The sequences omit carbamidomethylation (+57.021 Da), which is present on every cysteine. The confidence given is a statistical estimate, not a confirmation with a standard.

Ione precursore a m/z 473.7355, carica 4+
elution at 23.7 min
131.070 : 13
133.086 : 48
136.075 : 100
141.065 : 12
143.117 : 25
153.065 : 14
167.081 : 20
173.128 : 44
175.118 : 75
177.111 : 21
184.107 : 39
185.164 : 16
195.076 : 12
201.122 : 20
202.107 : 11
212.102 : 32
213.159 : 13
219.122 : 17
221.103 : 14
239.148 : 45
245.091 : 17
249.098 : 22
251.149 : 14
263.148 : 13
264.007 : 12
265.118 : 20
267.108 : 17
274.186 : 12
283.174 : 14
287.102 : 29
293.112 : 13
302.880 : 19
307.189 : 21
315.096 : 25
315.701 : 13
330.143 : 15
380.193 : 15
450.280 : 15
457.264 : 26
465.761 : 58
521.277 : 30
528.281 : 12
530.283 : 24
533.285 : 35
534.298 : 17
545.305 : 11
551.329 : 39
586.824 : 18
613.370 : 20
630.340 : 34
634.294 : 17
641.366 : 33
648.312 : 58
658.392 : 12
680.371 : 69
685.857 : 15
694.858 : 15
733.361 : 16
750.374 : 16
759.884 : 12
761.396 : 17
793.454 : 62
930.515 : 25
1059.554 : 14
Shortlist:
1) (+26.02)-NAYEESLEHLETFKR [75%]
2) something else [25%]
Precursor neutral mass: 1890.913 Da
Peak identities:
136.075 → imm Y
175.118 → y1
680.371 → y5
793.454 → y6
465.761 → y7^2+
173.128 → internal-SL-CO
551.329 → y4
184.107 → a2
630.340 → y10^2+
212.102 → b2
521.277 → y8-H2O^2+
930.515 → y7
530.283 → y8^2+
249.098 → internal-EH-H2O
265.118 → internal-YE-CO
201.122 → internal-SL
586.824 → y9^2+
534.298 → y4-NH3
267.108 → internal-EH
750.374 → y12-H2O^2+
450.280 → y3
694.858 → y11^2+
380.193 → y12^4+
685.857 → y11-H2O^2+
1059.554 → y8
251.149 → internal-HL
293.112 → internal-YE
141.065 → b1
195.076 → b2-NH3

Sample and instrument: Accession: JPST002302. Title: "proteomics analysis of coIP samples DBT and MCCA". Biological source: Mus musculus. The sample: treatment: anti-MCCA antibody pull-down. The proteins underwent trypsin digestion. Fragmentation was carried out by HCD, with Q Exactive as the instrument.